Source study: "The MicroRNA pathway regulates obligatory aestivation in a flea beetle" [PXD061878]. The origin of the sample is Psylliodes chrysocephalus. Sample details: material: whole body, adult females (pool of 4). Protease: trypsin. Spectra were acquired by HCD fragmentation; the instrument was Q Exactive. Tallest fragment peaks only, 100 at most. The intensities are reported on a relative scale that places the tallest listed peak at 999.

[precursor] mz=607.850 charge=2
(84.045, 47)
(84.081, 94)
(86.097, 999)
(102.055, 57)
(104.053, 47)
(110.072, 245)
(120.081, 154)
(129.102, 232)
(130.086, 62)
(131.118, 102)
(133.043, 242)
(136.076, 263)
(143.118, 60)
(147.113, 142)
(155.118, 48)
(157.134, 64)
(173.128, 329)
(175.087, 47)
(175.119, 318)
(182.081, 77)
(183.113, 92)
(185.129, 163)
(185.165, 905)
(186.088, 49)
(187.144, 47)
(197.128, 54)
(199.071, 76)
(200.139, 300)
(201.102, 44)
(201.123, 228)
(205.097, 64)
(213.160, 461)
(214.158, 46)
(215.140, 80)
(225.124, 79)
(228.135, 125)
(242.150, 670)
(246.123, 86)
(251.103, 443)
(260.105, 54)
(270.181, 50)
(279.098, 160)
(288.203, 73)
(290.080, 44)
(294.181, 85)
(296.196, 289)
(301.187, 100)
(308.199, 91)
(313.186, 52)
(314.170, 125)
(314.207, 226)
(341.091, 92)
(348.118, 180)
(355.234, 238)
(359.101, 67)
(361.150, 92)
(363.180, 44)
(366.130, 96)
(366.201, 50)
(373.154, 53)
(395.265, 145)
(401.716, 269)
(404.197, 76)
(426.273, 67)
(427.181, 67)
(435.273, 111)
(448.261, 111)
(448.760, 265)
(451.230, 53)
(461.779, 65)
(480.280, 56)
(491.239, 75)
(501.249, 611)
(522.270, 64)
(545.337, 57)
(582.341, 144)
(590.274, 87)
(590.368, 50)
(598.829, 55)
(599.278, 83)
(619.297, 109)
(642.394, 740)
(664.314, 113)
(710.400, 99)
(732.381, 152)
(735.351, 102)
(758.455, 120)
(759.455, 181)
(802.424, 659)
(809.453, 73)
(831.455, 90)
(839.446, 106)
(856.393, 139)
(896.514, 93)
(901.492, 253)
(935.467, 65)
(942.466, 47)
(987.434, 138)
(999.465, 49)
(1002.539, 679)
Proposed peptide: VITVC(+57.02)PGLTVR, secure
Intensity explained: 38%
Source protein: Alcohol dehydrogenase (PSYICH_LOCUS14916, A0A9P0D5H5)
Order not fixed by the main ion series: V1-I2, G7-V10
Interpreted peaks:
* 86.097 = immonium L/I
* 133.043 = immonium C(cam)
* 175.119 = y(1)
* 185.165 = a(2)
* 213.160 = b(2)
* 296.196 = b(3)-18
* 313.186 = y(6)-17^2+
* 314.207 = b(3)
* 395.265 = b(4)-18
* 401.716 = y(7)^2+
* 545.337 = y(5)
* 642.394 = y(6)
* 802.424 = y(7)
* 901.492 = y(8)
* 1002.539 = y(9)
Probable second peptide in the scan: DYSLAYPPC(+57.02)K, 2+, precursor 607.28. Ions: y(1) 147.113, b(2) 279.098, b(3) 366.130, y(3) 404.197, y(4) 501.249, y(5) 664.314, y(6) 735.351, y(8) 935.467